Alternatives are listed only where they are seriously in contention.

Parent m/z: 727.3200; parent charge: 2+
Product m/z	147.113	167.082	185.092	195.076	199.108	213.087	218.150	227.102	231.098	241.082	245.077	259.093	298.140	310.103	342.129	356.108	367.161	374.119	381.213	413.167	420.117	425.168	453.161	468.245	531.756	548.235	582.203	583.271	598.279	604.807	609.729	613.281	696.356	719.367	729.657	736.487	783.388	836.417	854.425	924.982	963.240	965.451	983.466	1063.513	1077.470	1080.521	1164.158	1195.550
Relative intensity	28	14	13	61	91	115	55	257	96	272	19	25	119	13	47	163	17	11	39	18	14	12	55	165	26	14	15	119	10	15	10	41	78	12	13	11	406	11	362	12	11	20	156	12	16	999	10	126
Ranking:
  EEDPEASIDSYAK	0.99
Molecular formula: C61H92N14O27; Calculated mass: 1452.6256 Da; Share of listed intensity explained: 94%; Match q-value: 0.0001; Taxon: Mus musculus; Measured neutral mass: 1452.625 Da
Matched peaks:
mz,ion
1080.521,y10
783.388,y7
854.425,y8
241.082,b2-H2O
227.102,PE internal
468.245,y4
356.108,b3-H2O
983.466,y9
1195.550,y11
583.271,y5
298.140,PEA internal
213.087,DP internal
231.098,a2
199.108,PE-CO internal
696.356,y6
453.161,b4-H2O
218.150,y2
342.129,EDP internal
613.281,PEASID internal
381.213,y3
147.113,y1
531.756,y10-H2O^2+
259.093,b2
965.451,y9-H2O
245.077,ED internal
413.167,DPEA internal
582.203,b5-H2O
185.092,DP-CO internal
836.417,y8-H2O
374.119,b3
598.279,y11^2+

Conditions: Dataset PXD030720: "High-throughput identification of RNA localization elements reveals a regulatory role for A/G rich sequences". Sample species: Mus musculus. Recorded for this sample: material: RNA pull-down eluate from differentiated neuronal cell lysate; extract: desthiobiotinylated RNA affinity purification. Digestion of the proteins employed trypsin. Instrument for these spectra: Q Exactive HF. The peak lists were processed by MaxQuant, which moves fragments of known charge to their 1+ m/z.